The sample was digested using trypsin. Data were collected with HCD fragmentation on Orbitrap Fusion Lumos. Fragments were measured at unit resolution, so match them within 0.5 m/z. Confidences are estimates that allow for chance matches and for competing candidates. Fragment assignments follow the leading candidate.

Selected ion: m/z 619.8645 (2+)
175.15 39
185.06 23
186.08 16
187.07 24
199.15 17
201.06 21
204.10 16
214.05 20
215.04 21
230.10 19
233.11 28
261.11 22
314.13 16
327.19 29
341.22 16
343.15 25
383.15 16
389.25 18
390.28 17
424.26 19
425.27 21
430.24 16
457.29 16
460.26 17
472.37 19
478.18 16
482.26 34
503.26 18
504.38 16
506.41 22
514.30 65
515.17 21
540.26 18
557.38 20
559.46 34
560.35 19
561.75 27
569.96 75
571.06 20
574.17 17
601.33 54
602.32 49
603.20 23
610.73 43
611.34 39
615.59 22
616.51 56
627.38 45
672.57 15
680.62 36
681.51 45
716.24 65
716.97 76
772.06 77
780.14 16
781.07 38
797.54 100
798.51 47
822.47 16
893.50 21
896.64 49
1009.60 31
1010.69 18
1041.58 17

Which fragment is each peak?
[(175.15, "y1 +R"), (457.29, "y4 +GQP"), (514.30, "y5 +G"), (627.38, "y6 +L"), (797.54, "y8 +GL"), (896.64, "y9 +V"), (1009.60, "y10 +L"), (230.10, "b2 +QT"), (343.15, "b3 +L"), (424.26, "b4-18"), (425.27, "b4-17"), (482.26, "b5-17"), (822.47, "b9-17"), (610.73, "prec-18^2"), (515.17, "y5+i"), (798.51, "y8+i"), (1010.69, "y10+i")]

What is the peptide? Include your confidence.
1. QTLVGLLGGQPR, very strong, 99%

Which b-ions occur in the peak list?
b2 and b3.